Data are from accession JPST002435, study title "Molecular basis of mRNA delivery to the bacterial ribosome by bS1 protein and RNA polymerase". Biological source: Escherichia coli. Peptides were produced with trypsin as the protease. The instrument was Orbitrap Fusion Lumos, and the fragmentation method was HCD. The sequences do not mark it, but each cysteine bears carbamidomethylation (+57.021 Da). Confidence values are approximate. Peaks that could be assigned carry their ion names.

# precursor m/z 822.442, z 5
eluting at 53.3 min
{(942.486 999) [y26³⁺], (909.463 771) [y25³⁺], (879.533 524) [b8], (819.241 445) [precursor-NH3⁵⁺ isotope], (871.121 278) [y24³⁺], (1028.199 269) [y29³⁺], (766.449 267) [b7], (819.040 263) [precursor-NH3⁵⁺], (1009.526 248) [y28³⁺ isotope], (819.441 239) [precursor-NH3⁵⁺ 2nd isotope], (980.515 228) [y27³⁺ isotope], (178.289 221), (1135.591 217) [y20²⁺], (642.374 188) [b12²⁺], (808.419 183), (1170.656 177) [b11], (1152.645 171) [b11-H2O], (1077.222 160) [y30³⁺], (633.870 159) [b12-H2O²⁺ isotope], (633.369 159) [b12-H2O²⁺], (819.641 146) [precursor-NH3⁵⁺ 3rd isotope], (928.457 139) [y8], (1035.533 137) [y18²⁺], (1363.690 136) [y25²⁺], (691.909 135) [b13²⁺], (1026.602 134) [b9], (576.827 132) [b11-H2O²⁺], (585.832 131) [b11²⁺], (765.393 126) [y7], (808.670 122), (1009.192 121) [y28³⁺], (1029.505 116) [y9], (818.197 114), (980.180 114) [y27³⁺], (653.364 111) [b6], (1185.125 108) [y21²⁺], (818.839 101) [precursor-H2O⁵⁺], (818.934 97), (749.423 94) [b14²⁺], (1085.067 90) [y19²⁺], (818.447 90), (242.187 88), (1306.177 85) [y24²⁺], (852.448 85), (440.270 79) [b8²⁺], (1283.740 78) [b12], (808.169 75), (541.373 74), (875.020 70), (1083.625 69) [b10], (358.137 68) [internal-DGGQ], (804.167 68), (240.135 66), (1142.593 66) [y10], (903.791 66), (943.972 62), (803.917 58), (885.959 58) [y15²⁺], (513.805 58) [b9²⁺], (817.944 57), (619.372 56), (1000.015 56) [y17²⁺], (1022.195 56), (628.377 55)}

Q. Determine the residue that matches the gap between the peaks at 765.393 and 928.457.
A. The spacing comes out at 163.064. That corresponds to tyrosine (Y), residue mass 163.063.

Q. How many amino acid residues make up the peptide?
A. The peptide is 38 residues long.

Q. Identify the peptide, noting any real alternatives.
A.
1. KPLANELLFGSLVDGGQVTVALDKEKNELTYGFQSAQK: secure